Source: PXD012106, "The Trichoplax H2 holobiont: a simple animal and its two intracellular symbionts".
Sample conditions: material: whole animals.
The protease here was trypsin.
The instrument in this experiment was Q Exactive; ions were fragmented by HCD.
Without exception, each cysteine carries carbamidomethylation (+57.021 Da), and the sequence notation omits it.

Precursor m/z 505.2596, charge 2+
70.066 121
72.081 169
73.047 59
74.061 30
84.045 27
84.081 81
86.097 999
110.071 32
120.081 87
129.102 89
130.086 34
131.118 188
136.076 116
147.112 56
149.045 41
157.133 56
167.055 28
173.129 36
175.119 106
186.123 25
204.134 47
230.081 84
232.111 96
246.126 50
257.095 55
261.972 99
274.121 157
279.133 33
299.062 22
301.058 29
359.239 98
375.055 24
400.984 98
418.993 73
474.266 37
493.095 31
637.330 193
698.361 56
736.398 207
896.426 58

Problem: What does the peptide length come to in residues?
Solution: The peptide is 8 residues long.

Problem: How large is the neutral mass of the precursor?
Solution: 1008.505 Da, which is the difference m/z − 1.00728 multiplied by 2.

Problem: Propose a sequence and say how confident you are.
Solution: ICVYDALR
Match probability: 99%
Other contenders: none

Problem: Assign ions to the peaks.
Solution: 86.10 L/I immonium | 736.40 y6 | 637.33 y5 | 72.08 V immonium | 274.12 b2 | 136.08 Y immonium | 175.12 y1 | 359.24 y3 | 896.43 y7 | 246.13 a2 | 474.27 y4

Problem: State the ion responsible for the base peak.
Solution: m/z 86.097 is assigned as L/I immonium, that is, the immonium ion of leucine or isoleucine.